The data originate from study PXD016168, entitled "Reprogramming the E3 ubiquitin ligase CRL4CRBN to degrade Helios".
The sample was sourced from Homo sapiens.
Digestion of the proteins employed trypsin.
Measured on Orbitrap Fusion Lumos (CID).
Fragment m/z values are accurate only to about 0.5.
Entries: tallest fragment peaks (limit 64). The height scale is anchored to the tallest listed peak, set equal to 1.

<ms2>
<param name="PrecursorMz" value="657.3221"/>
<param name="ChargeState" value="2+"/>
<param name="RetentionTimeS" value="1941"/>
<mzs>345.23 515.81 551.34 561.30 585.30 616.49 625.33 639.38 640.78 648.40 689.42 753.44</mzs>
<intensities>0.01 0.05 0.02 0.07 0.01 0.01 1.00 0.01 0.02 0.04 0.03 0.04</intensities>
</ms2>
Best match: [TMT6plex]-DTDM[Oxidation]FQVGR (prob. 90%)
Modifications: a TMT 6/10/11-plex tag on the N-terminus and oxidation on M4
Calculated mass: 1312.6284 Da
Mass error: +0.9 ppm
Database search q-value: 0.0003
Measured neutral mass: 1312.630 Da
Ions assigned:
753.44 → y6
345.23 → b1 +[TMT6plex]-D
561.30 → b3 +TD
648.40 → prec-H2O^2